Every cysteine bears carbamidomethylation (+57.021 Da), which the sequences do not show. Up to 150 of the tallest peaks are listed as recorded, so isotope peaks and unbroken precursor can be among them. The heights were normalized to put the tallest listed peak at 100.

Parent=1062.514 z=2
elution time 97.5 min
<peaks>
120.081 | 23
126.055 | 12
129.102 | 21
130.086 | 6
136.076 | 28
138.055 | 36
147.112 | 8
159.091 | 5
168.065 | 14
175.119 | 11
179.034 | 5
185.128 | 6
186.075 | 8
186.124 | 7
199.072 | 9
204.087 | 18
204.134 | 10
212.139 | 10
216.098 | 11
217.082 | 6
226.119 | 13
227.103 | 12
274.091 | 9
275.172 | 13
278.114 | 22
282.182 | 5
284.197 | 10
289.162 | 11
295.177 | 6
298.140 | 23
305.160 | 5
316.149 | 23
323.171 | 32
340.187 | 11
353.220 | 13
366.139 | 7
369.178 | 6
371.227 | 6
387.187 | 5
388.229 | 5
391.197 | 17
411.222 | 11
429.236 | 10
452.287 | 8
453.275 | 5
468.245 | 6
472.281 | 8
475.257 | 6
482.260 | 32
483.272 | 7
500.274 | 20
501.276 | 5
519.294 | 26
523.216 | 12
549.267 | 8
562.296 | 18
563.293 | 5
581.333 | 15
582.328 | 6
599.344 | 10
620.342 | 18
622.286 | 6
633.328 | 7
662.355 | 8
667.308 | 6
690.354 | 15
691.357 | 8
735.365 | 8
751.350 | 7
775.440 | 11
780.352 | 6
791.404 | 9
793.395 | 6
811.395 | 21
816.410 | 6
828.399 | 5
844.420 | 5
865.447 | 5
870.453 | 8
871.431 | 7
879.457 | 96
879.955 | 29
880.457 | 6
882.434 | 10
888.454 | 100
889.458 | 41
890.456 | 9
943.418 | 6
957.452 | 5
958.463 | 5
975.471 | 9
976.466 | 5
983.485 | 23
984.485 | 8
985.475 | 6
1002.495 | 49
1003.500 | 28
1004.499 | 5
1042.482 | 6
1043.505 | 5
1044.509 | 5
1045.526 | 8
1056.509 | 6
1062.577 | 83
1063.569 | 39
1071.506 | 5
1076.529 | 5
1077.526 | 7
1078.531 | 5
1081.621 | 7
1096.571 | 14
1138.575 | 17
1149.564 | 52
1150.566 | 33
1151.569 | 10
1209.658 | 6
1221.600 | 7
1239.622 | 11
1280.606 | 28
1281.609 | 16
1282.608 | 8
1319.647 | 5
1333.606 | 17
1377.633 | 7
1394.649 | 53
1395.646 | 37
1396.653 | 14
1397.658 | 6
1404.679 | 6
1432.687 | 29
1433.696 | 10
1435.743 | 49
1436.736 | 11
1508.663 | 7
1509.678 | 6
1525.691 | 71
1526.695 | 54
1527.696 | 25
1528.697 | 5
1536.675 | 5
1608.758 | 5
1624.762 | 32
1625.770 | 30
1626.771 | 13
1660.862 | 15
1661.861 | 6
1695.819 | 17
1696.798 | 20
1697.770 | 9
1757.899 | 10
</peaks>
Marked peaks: 888.454 [y(9)], 1525.691 [y(14)], 1526.695 [y(14) iso1], 1394.649 [y(13)], 1149.564 [y(11)], 1002.495 [y(10)], 889.458 [y(9) iso1], 1395.646 [y(13) iso1], 1150.566 [y(11) iso1], 1624.762 [y(15)], 482.260 [b(5)-18], 1625.770 [y(15) iso1], 1003.500 [y(10) iso1], 1280.606 [y(12)], 1527.696 [y(14) iso2], 298.140 [b(3)-18], 120.081 [immonium F], 316.149 [b(3)], 500.274 [b(5)], 562.296 [y(5)], 1695.819 [y(16)], 1281.609 [y(12) iso1], 581.333 [b(6)-18], 690.354 [y(7)], 1396.653 [y(13) iso2], 1626.771 [y(15) iso2], 175.119 [y(1)], 411.222 [b(4)-18], 289.162 [y(2)], 216.098 [int. GAS], 429.236 [b(4)], 284.197 [int. VLA], 1151.569 [y(11) iso2], 599.344 [b(6)], 890.456 [y(9) iso2], 975.471 [b(9)], 199.072 [b(2)-18], 791.404 [y(8)], 870.453 [y(9)-18], 472.281 [a(5)], 1282.608 [y(12) iso2], 691.357 [y(7) iso1], 1508.663 [y(14)-17], 1377.633 [y(13)-17], 633.328 [y(6)], 871.431 [y(9)-17], 185.128 [int. LA], 475.257 [y(4)], 985.475 [y(10)-17], 217.082 [b(2)], 1397.658 [y(13) iso3], 1509.678 [y(14)-17 iso1], 371.227 [int. SVLA], 388.229 [y(3)], 1004.499 [y(10) iso2], 844.420 [b(8)], 501.276 [b(5) iso1], 957.452 [b(9)-18], 976.466 [b(9) iso1], 1528.697 [y(14) iso3], 958.463 [b(9)-18 iso1]
Candidates:
1. ESVLAVMNMFNPTGASSVNR (prob. 0.99)
Intensity explained: 49%
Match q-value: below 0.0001
From protein: Carboxylic ester hydrolase (ces3, A0A8P4KE00)
Species: Dicentrarchus labrax

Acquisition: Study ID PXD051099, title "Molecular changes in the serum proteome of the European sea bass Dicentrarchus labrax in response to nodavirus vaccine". organism=Dicentrarchus labrax. Experimental condition: material: blood serum. Cleaved with trypsin. Mass spectrometer: Orbitrap Exploris 480.